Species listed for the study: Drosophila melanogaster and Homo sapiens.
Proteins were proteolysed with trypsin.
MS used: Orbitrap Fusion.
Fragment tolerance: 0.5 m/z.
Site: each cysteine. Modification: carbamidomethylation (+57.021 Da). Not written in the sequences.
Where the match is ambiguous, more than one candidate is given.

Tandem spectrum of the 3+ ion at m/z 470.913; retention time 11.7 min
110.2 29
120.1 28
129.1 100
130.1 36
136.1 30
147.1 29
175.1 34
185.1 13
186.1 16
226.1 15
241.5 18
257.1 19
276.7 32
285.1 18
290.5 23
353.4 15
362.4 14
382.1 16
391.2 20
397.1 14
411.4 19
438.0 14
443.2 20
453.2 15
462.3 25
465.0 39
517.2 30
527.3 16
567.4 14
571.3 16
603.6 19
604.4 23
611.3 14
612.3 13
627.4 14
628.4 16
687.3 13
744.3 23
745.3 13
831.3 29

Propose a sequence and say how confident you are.
HFTGHSGGITQLR
Match confidence: 0.99

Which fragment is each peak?
- immonium F, 120.1
- y1, 175.1
- a2, 257.1
- b2, 285.1
- b5^2, 290.5
- b8-18^2, 382.1
- b8^2, 391.2
- b4, 443.2
- precursor-18^3, 465.0
- y4, 517.2
- y6, 687.3
- y7, 744.3
- y7 13C, 745.3
- y8, 831.3

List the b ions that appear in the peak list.
b2, b4, b5 and b8.

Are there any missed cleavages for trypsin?
There are none.